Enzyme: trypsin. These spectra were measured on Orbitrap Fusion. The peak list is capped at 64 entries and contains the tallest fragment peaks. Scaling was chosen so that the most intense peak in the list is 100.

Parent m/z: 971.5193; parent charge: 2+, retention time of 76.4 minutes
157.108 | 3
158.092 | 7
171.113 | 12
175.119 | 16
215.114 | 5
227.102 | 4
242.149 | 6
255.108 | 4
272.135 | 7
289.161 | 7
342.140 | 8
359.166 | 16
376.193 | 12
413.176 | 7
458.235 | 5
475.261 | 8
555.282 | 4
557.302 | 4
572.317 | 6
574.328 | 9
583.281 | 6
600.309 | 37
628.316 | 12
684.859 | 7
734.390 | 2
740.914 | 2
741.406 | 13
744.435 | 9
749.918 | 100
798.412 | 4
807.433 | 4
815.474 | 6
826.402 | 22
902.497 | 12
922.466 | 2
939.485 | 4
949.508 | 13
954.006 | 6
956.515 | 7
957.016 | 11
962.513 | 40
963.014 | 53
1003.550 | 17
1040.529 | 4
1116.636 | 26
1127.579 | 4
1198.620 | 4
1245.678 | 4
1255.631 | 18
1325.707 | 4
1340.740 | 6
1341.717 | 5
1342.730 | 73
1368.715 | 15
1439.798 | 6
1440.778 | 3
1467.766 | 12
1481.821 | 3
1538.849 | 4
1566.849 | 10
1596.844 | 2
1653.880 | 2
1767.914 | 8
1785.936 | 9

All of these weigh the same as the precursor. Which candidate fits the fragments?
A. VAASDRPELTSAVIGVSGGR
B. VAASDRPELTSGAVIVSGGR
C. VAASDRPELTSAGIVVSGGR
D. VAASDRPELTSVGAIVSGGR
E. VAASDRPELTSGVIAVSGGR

Choice C, VAASDRPELTSAGIVVSGGR. b and y ions matched in the spectrum: 26 for A, 26 for B, 30 for C, 24 for D and 24 for E.

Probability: 99%
Matched peaks:
175.119: y1 +R
289.161: y3 +GG
376.193: y4 +S
475.261: y5 +V
574.328: y6 +V
744.435: y8 +GI
815.474: y9 +A
902.497: y10 +S
1003.550: y11 +T
1116.636: y12 +L
1245.678: y13 +E
1342.730: y14 +P
749.918: y15^2+ +R
807.433: y16^2+ +D
171.113: b2 +VA
242.149: b3 +A
600.309: b6 +SDR
826.402: b8 +PE
939.485: b9 +L
1040.529: b10 +T
1127.579: b11 +S
1255.631: b13 +AG
628.316: b13^2+
1368.715: b14 +I
684.859: b14^2+
1467.766: b15 +V
734.390: b15^2+
1566.849: b16 +V
1653.880: b17 +S
1767.914: b19 +GG
157.108: y1-H2O
158.092: y1-NH3
215.114: y2-NH3
272.135: y3-NH3
359.166: y4-NH3
458.235: y5-NH3
557.302: y6-NH3
1325.707: y14-NH3
740.914: y15-H2O^2+
741.406: y15-NH3^2+
1596.844: y16-NH3
583.281: b6-NH3
922.466: b9-NH3
555.282: b11-H2O^2+
572.317: a6
798.412: a8
1538.849: a16
962.513: precursor-H2O^2+
963.014: precursor-NH3^2+
227.102: int PE